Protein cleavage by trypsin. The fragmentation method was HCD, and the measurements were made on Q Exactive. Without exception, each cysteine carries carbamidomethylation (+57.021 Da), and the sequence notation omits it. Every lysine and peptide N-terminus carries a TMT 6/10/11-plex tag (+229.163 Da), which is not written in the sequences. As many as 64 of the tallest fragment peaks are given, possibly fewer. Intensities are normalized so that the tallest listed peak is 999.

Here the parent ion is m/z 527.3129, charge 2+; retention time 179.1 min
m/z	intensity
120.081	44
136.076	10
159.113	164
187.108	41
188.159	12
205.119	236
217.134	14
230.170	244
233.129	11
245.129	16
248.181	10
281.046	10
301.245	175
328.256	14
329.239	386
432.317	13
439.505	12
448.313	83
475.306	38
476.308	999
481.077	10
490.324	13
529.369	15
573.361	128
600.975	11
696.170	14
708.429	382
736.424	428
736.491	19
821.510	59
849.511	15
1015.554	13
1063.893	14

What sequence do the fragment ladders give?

From precursor m/z 527.3129 and charge 2+, the neutral mass comes to 1052.611 Da.

Stepping through the b ions from the N-terminus, beginning from a proton (1.007):
b1 329.239: +328.232 = V with the terminal +229.16
b2 476.308: +147.069 = F
b3 573.361: +97.053 = P
b4 736.424: +163.063 = Y
b5 849.511: +113.087 = L/I
Going from the last b ion to the whole peptide (MH+ minus water): 186.10 = a gap (could be W, or S + V, in either order)

So far the sequence reads VFPYL[186.10], with masses in place of the unread parts. Leu and Ile weigh the same, so both are written L.

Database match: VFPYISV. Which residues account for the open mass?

186.10 = SV (calculated 186.100)
The peptide's calculated mass is 1052.611 Da.

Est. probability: 95%
Annotation: 205.12 [y2+] | 329.24 [b1+] | 476.31 [b2+] | 573.36 [b3+] | 736.42 [b4+] | 849.51 [b5+] | 187.11 [y2-H2O+] | 301.25 [a1+] | 448.31 [a2+] | 708.43 [a4+] | 821.51 [a5+] | 217.13 [int. FP-CO] | 245.13 [int. FP] | 120.08 [imm F] | 136.08 [imm Y] | 230.17 [tag ion]